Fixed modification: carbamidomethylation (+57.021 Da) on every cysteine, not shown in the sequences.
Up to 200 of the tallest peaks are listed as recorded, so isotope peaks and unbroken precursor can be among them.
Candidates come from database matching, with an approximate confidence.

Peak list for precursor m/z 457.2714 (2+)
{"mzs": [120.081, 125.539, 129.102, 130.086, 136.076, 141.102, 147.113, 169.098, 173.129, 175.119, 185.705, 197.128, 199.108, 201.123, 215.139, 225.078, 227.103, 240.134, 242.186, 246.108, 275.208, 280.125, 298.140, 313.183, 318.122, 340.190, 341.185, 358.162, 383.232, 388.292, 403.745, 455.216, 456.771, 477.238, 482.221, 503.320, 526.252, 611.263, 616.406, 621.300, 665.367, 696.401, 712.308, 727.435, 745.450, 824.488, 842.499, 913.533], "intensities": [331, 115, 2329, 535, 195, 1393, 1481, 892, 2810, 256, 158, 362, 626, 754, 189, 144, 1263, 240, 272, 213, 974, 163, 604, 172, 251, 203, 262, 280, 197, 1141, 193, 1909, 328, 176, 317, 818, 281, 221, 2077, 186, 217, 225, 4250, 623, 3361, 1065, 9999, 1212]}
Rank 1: APEIDIKK, almost certain, 99%
Modified residues: none; Chemical formula: C41H72N10O13; Calculated monoisotopic mass: 912.5280 Da; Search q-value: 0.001; Neutral mass: 912.528 Da; Stretches of unproven order: none
Ion assignments: 842.499: y7+, 745.450: y6+, 129.102: y1-H2O+, 616.406: y5+, 455.216: PEID internal, 147.113: y1+, 141.102: a2+, 227.103: PE internal, 913.533: parent+, 388.292: y3+, 824.488: y7-H2O+, 275.208: y2+, 169.098: b2+, 503.320: y4+, 199.108: PE-CO internal, 727.435: y6-H2O+, 298.140: b3+, 130.086: y1-NH3+, 526.252: b5+, 358.162: EID internal, 242.186: IK internal, 340.190: PEI internal

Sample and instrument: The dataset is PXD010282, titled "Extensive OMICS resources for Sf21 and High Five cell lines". Organisms in this study: Spodoptera frugiperda and Trichoplusia ni. Sample details: strain: High Five; material: cells; extract: tryptic peptides, high pH reversed-phase prefractionated; method: MaxQuant Andromeda peak list, HCD FTMS. Protein digestion was performed with trypsin. Note that fragments of known charge are reported as if singly charged.